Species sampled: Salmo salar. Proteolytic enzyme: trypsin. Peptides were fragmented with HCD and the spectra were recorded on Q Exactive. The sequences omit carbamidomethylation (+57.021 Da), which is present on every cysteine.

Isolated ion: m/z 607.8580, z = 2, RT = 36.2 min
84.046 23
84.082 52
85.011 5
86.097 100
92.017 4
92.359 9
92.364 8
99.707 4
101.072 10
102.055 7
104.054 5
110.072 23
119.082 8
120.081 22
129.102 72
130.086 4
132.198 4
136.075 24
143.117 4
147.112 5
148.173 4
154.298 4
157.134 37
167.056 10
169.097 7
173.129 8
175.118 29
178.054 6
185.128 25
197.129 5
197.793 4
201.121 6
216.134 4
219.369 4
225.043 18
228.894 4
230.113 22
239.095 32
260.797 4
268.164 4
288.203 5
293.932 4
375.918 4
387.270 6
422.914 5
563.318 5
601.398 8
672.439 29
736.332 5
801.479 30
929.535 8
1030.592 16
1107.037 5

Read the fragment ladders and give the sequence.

Precursor (2+) at m/z 607.8580: neutral mass 1213.701 Da.

y ladder as read from the C-terminus, with water plus a proton (19.018) as the base:
y1 175.118: +156.100 = R
y2 288.203: +113.085 = L/I
y3 387.270: +99.067 = V
y5 601.398: +214.128 = possibly L/I + T (order not shown)
y6 672.439: +71.041 = A
y7 801.479: +129.040 = E
y8 929.535: +128.056 = Q
y9 1030.592: +101.057 = T
Remaining mass between the last y ion and MH+: 184.12 = possibly A + L/I (order not shown)

Together the steps give <gap 184.12>TQEA<gap 214.128>VLR, with each open stretch written as its mass. I and L are not distinguished.

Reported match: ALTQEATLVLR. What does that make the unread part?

184.12: AL, 184.121 by calculation
214.128: TL, 214.132 by calculation
The whole peptide comes to 1213.703 Da, against 1213.701 measured.

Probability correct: 0.99
Marked peaks:
ion	m/z
immonium E-H2O	84.05
immonium L/I	86.10
immonium Q	101.07
immonium E	102.06
a2	157.13
y1	175.12
b2	185.13
b3-H2O	268.16
y2	288.20
y3	387.27
y5	601.40
y6	672.44
y7	801.48
y8	929.54
y9	1030.59